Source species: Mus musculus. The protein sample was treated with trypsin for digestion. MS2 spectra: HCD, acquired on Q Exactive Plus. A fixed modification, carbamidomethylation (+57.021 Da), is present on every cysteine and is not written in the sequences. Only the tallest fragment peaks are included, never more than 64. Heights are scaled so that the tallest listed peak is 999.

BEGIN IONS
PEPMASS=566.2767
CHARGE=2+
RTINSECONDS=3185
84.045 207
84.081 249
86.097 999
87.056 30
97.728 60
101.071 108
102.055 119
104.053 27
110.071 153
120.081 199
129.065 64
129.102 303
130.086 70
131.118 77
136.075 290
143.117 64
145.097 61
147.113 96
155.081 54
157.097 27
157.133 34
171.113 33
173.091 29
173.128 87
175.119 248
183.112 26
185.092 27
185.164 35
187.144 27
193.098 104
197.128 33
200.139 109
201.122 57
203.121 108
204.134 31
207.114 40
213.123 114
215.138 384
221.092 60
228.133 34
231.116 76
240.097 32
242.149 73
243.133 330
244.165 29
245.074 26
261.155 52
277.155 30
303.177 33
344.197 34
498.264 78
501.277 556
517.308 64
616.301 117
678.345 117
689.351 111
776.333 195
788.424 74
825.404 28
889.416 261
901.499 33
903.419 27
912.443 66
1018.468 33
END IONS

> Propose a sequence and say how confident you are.
LELCDPTQR
Probability correct: 99%

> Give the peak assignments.
84.045 immonium E-H2O | 86.097 immonium L/I | 101.071 immonium Q | 102.055 immonium E | 175.119 y1 | 215.138 a2 | 243.133 b2 | 303.177 y2 | 501.277 y4 | 616.301 y5 | 776.333 y6 | 889.416 y7 | 1018.468 y8

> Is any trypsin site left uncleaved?
No missed sites.

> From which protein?
Solute carrier family 22 member 17 (Slc22a17, Q9D9E0), residues 58 to 66.

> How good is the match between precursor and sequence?
That is an error of -0.1 ppm, since the calculated m/z is 566.2768.